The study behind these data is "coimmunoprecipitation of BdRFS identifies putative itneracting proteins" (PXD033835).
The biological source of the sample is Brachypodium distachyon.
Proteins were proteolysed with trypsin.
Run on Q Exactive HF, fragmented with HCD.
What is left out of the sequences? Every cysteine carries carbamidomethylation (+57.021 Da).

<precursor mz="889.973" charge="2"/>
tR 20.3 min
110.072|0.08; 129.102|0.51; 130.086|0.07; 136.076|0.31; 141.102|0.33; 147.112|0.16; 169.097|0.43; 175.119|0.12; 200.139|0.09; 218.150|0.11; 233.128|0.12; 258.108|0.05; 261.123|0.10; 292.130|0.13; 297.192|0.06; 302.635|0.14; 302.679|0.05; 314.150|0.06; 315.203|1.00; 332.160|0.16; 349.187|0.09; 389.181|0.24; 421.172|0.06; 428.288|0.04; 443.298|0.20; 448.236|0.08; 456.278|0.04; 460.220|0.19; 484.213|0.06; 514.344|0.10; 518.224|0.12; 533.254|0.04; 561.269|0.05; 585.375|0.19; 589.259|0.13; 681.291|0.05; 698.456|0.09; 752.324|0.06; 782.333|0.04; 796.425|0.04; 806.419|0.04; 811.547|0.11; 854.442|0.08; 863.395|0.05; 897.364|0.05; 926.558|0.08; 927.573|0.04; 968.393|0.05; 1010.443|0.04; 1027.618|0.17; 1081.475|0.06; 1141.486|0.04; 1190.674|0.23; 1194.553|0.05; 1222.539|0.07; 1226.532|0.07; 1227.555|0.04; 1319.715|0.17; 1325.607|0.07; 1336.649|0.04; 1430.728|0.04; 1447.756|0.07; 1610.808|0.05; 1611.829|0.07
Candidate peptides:
1. APYQEYTDLLAAKPAK	secure, 99%
Modified residues: none | Formula: C82H127N19O25 | Bond coverage: 15 of 15 | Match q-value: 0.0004 | Protein's organism: Brachypodium distachyon | Stretches of unproven order: none
What each peak is: 129.102 [y1-H2O] | 130.086 [y1-NH3] | 136.076 [imm Y] | 141.102 [a2] | 147.112 [y1] | 169.097 [b2] | 200.139 [y2-H2O] | 218.150 [y2] | 233.128 [internal-PY-CO] | 258.108 [internal-QE] | 261.123 [internal-PY] | 292.130 [internal-YQ] | 297.192 [y3-H2O] | 314.150 [b3-H2O] | 315.203 [y3] | 332.160 [b3] | 389.181 [internal-PYQ] | 421.172 [internal-YQE] | 443.298 [y4] | 460.220 [b4] | 514.344 [y5] | 518.224 [internal-PYQE] | 561.269 [a5] | 585.375 [y6] | 589.259 [b5] | 681.291 [internal-PYQEY] | 698.456 [y7] | 752.324 [b6] | 782.333 [internal-PYQEYT] | 811.547 [y8] | 854.442 [y15++] | 926.558 [y9] | 968.393 [b8] | 1027.618 [y10] | 1081.475 [b9] | 1190.674 [y11] | 1194.553 [b10] | 1319.715 [y12] | 1336.649 [b12] | 1430.728 [y13-NH3] | 1447.756 [y13]